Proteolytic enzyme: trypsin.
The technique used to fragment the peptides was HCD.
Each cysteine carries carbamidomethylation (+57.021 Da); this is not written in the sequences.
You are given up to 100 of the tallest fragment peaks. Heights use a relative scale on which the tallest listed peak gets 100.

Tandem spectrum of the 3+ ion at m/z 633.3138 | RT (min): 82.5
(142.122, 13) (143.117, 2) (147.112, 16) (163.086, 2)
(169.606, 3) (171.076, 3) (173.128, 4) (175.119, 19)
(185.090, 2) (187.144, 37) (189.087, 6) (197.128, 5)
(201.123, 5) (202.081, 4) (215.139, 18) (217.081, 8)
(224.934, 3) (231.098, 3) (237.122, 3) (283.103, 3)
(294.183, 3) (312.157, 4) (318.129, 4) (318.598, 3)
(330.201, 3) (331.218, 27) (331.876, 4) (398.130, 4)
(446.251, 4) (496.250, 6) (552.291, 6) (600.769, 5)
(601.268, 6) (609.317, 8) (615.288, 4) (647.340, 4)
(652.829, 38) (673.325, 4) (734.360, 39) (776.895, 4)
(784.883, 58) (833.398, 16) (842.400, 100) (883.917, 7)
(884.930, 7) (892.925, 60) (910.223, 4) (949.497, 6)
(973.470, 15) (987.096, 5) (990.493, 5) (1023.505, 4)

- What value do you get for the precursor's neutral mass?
  The neutral mass is 1896.920 Da, from (m/z − 1.00728) × 3.

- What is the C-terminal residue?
  R = arginine.

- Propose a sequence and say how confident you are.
  ITDTYSNISSAIGEDRR, very high, 99%

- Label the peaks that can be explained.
  173.13 IS-CO internal
175.12 y1
187.14 a2
189.09 TD-CO internal
197.13 b2-H2O
201.12 IS internal
202.08 SN internal
215.14 b2
217.08 TD internal
312.16 b3-H2O
318.13 TDT internal
331.22 y2
446.25 y3
552.29 y10++
609.32 y11++
615.29 y5-NH3
652.83 y12++
734.36 y13++
784.88 y14++
833.40 y15-H2O++
842.40 y15++
883.92 y16-H2O++
892.93 y16++
973.47 y9-NH3
990.49 y9

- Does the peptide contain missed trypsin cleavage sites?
  Number missed: 1, directly after R16.

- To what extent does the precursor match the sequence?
  Using the theoretical m/z of 633.3132, one obtains an error of +1.0 ppm.